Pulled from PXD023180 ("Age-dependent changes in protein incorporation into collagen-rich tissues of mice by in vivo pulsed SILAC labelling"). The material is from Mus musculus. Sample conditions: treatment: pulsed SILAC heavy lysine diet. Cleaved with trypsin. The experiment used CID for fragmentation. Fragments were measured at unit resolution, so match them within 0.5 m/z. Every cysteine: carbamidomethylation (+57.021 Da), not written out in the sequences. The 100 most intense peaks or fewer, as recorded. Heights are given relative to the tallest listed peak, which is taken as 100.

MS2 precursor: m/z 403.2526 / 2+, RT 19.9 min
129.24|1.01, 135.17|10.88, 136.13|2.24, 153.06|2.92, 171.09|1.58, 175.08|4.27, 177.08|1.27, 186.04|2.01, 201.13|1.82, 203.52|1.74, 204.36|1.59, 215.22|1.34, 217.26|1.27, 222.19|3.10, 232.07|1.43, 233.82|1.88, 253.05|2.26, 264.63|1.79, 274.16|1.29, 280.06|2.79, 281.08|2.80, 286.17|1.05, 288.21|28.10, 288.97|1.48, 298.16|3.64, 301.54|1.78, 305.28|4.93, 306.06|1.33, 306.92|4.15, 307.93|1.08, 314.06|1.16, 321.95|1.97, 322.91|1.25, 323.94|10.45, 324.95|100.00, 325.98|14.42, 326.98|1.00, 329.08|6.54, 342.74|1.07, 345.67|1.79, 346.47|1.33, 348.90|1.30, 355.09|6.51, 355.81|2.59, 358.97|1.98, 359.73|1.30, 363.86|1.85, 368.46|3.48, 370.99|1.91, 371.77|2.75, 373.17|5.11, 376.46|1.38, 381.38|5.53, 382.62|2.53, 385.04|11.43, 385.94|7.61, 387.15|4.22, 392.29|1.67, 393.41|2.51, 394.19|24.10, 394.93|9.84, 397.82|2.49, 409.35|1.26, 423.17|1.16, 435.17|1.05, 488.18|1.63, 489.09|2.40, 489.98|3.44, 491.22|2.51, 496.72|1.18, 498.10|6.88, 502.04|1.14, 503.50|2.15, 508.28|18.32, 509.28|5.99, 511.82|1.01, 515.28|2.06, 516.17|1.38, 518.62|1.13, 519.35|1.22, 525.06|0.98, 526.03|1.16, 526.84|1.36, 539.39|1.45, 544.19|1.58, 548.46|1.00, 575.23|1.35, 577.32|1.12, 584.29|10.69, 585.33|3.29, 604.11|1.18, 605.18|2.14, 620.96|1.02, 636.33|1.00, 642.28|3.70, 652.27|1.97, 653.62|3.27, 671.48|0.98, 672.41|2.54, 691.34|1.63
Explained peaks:
153.06: y1 +K(+6.02)
508.28: y5
642.28: y6 +K(+6.02)
298.16: b2 +YK(+6.02)
135.17: y1-H2O
280.06: b2-H2O
509.28: y5 isotope
Ranking:
1) YK(+6.02)NIGAK(+6.02) (0.55)